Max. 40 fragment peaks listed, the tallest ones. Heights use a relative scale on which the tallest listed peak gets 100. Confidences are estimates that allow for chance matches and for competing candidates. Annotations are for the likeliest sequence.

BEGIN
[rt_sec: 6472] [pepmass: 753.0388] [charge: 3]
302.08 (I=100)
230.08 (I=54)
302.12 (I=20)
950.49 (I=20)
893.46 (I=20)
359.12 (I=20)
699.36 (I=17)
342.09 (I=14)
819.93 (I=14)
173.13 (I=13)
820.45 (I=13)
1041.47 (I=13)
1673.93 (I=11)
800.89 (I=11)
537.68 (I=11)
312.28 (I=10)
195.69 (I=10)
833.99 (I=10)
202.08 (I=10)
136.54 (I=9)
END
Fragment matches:
ion	m/z
y12++	699.36
y14++	819.93
y15++	893.46
b2	230.08
b3	359.12
b3-NH3	342.09
a2	202.08
Candidates, best first:
#1 DNELM[Oxidation]QITEDHSLVNELLK: probable
Chemical formula: C95H157N25O36S
Source protein: protein-serine/threonine phosphatase (BSQ49_07645, A0A3Q8CKI1)
Measured neutral mass: 2256.095 Da

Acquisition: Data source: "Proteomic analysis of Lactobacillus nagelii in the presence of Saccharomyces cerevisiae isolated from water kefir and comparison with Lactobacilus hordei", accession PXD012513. Experimental condition: organism: Liquorilactobacillus hordei; strain: TMW 1.1822; material: whole culture cells; treatment: none (single culture); time: 10 hour; medium: water kefir medium. Digestion: trypsin. Instrument = Q Exactive HF; fragmentation = HCD.